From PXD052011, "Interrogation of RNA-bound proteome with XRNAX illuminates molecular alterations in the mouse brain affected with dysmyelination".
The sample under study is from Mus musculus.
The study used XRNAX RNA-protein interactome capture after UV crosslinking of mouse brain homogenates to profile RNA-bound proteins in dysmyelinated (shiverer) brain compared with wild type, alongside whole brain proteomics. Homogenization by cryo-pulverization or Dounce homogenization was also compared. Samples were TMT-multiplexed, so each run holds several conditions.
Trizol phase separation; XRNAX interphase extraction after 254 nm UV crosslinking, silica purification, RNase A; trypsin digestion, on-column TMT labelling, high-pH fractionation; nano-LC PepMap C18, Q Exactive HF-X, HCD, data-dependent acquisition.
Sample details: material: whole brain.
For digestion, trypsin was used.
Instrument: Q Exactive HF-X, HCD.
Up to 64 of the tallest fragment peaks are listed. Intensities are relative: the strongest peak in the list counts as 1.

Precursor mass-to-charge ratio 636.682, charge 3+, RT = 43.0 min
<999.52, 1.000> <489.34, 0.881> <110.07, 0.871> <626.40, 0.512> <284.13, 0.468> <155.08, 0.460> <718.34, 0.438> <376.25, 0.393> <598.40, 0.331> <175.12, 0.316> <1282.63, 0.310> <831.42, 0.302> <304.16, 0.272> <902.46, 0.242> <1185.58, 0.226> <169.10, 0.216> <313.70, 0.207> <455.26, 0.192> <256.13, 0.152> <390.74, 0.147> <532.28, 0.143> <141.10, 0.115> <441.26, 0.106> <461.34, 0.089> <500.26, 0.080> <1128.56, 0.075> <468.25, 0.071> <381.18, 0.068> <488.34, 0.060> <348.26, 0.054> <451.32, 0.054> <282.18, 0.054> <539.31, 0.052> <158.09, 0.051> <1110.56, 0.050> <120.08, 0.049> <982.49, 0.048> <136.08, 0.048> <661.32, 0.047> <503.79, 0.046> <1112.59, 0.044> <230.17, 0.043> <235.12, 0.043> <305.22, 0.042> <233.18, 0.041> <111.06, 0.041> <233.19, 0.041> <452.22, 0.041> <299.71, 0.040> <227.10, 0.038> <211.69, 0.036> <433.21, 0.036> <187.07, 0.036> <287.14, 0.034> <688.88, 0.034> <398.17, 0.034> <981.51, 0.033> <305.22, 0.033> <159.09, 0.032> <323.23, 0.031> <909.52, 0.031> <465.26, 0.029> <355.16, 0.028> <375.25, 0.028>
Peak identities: 110.07 is imm. H; 141.10 is PA-CO internal; 155.08 is PG internal; 158.09 is y1-NH3; 169.10 is PA internal; 175.12 is y1; 187.07 is GE internal; 227.10 is EP internal; 235.12 is HP internal; 282.18 is PAL internal; 284.13 is PGE internal; 287.14 is y2-NH3; 304.16 is y2; 305.22 is whole tag; 313.70 is b3++; 348.26 is a1; 355.16 is GEPA internal; 376.25 is b1; 381.18 is PGEP internal; 390.74 is b5++; 433.21 is y3; 452.22 is PGEPA internal; 455.26 is b6++; 461.34 is a2; 468.25 is PALGE internal; 489.34 is b2; 500.26 is y9++; 503.79 is b7++; 532.28 is y4; 539.31 is b8++; 598.40 is a3; 626.40 is b3; 661.32 is y5; 688.88 is b11++; 718.34 is y6; 831.42 is y7; 902.46 is y8; 909.52 is b6; 981.51 is y9-H2O; 982.49 is y9-NH3; 999.52 is y9; 1110.56 is y10-H2O; 1128.56 is y10; 1185.58 is y11; 1282.63 is y12
Suggested sequence: [TMTpro]-ALHPGEPALGEVEER, 99%
PTMs: a TMTpro tag on the N-terminus; Intensity explained: 91%; Bond coverage: 14 of 14; Protein match: Microtubule-associated protein 1A (Map1a, Q9QYR6); Protein's organism: Mus musculus; Observed mass: 1907.024 Da